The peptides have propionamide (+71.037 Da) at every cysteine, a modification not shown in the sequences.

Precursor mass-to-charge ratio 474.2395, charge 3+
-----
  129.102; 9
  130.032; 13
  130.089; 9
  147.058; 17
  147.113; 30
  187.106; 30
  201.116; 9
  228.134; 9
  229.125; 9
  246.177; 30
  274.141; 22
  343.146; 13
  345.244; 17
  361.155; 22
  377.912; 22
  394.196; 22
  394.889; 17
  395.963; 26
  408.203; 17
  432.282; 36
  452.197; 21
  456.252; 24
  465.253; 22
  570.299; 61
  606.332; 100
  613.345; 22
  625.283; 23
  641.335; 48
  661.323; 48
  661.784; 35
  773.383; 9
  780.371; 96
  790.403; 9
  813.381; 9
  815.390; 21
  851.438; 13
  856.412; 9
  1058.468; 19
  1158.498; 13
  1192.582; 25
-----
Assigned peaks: 147.11 is y1 +K, 246.18 is y2 +V, 345.24 is y3 +V, 432.28 is y4 +S, 606.33 is y5 +C, 780.37 is y6 +C, 1192.58 is y10, 661.32 is y11++ +E, 456.25 is b4, 570.30 is b5 +N, 641.34 is b6 +A, 815.39 is b7 +C, 408.20 is b7++, 129.10 is y1-H2O, 1058.47 is b9-H2O, 1158.50 is b10-NH3, 613.35 is a6, 187.11 is SV internal, 361.16 is CSV internal
Proposed peptides: {"VERANACCSVVK": 0.99}
Neutral mass: 1419.697 Da
Residues whose order the peaks leave open: R3-A4

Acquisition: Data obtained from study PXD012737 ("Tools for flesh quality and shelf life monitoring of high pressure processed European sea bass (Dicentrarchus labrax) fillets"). The sample originates from Dicentrarchus labrax. Sample conditions: run type: pooled QC. The peptides result from digestion with trypsin. Spectrometer: TripleTOF 5600.